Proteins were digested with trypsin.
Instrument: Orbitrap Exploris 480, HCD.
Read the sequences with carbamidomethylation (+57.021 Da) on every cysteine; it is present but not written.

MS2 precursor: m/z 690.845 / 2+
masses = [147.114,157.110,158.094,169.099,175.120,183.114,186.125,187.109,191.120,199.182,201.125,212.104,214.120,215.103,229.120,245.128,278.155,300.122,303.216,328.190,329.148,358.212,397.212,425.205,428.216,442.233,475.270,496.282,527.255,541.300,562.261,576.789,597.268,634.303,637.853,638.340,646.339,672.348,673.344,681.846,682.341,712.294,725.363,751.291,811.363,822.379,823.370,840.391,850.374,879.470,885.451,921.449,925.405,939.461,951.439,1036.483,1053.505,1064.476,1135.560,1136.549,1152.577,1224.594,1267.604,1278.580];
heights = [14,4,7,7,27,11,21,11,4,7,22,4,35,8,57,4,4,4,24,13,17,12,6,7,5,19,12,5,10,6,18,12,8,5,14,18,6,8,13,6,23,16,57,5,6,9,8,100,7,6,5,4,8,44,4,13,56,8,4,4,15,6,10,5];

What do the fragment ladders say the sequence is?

For the precursor at m/z 690.845 in charge state 2+, the neutral mass is 1379.675 Da.

The y ions, taken from the C-terminus, build up from water plus a proton (19.018):
y1 147.114: +128.096 = K
y2 303.216: +156.102 = R
y4 475.270: +172.054 = a gap, perhaps D + G
y6 725.363: +250.093 = a gap, perhaps S + Y
y7 840.391: +115.028 = D
y8 939.461: +99.070 = V
y9 1053.505: +114.044 = N
y10 1152.577: +99.072 = V
y11 1267.604: +115.027 = D
Spacing between the final y ion and MH+: 113.08 = L/I

b ladder (N-terminus first), start = proton (1.007):
b2 229.120: +228.113 = a gap, perhaps D + L/I, or E + V, or M + P
b3 328.190: +99.070 = V
b4 442.233: +114.043 = N
b5 541.300: +99.067 = V

Sequence with mass gaps: LDVNVD<250.093><172.054>RK. L is written for L/I.

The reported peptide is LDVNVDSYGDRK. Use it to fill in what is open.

The gap of 250.093 is SY, calculated 250.095.
The gap of 172.054 is GD, calculated 172.048.
Calculated mass 1379.668 Da; observed 1379.675 Da.

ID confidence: confident
Assigned peaks:
147.11,y1
186.13,int VN-CO
187.11,int DV-CO
201.13,a2
214.12,int VN
215.10,int DV
229.12,b2
303.22,y2
328.19,b3
329.15,int DVN
425.21,b4-NH3
428.22,int DVNV
442.23,b4
475.27,y4
527.26,y9 2+
541.30,b5
576.79,y10 2+
634.30,y11 2+
681.85,p-H2O 2+
725.36,y6
822.38,y7-H2O
823.37,y7-NH3
840.39,y7
921.45,y8-H2O
939.46,y8
1036.48,y9-NH3
1053.51,y9
1152.58,y10
1267.60,y11